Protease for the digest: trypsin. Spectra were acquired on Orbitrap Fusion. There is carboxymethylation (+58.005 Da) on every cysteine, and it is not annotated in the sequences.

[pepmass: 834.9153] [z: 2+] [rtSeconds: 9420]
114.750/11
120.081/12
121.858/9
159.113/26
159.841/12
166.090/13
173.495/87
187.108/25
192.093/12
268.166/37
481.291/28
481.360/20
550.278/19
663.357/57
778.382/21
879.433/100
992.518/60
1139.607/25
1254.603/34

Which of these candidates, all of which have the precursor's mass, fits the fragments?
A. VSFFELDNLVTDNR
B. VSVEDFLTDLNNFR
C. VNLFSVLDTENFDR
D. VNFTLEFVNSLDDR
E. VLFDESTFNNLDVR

Answer B: VSVEDFLTDLNNFR.

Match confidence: 99%
Peak annotations: 550.278 [y4] | 663.357 [y5] | 778.382 [y6] | 879.433 [y7] | 992.518 [y8] | 1139.607 [y9] | 1254.603 [y10] | 187.108 [b2] | 268.166 [b3-H2O] | 159.113 [a2] | 120.081 [immonium F]